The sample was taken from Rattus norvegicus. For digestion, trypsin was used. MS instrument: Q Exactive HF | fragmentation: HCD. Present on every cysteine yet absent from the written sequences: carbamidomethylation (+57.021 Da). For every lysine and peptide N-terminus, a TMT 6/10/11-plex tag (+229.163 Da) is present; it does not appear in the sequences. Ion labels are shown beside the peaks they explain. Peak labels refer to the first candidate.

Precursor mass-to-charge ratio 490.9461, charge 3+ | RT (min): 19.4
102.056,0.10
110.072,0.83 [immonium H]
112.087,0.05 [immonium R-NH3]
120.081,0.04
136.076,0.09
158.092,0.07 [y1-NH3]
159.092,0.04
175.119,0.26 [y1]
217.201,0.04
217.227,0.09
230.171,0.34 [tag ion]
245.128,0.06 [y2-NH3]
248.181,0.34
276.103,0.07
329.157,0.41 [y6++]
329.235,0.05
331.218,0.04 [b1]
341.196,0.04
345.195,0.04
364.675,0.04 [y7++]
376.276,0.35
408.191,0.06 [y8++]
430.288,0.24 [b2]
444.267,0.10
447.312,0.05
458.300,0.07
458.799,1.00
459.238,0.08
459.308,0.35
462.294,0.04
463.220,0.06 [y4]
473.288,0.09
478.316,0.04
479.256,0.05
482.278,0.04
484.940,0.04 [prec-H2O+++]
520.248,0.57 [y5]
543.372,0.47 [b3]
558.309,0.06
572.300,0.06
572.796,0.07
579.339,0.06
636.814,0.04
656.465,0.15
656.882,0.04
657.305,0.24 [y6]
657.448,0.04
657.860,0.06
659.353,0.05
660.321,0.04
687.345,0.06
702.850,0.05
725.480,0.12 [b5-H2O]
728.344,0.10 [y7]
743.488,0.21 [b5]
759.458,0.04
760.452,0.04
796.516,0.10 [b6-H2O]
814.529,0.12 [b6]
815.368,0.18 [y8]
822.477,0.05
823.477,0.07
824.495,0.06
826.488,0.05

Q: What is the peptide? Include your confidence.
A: TVLISAHGNSSR
Conf.: firm, 99%